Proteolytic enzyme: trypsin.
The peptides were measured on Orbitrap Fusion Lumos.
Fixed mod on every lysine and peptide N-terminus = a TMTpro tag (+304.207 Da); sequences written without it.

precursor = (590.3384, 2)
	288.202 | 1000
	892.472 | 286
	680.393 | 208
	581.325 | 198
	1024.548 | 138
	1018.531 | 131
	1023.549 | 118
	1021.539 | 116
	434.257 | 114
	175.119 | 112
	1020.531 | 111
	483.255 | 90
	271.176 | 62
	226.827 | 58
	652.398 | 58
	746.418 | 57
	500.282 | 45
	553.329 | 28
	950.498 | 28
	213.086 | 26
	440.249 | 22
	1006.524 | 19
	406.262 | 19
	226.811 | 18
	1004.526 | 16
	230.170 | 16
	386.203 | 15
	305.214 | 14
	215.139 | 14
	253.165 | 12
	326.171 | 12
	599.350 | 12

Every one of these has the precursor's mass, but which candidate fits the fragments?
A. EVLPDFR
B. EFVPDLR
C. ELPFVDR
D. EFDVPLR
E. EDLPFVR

Candidate B, EFVPDLR. The matched b and y ions number 3 for A, 9 for B, 3 for C, 7 for D and 3 for E.

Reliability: confident
Fragment matches: 175.119: y1 | 288.202: y2 | 500.282: y4 | 599.350: y5 | 746.418: y6 | 434.257: b1 | 581.325: b2 | 680.393: b3 | 892.472: b5 | 271.176: y2-NH3 | 386.203: y3-NH3 | 483.255: y4-NH3 | 406.262: a1 | 553.329: a2 | 652.398: a3 | 213.086: PD internal | 326.171: PDL internal | 305.214: intact tag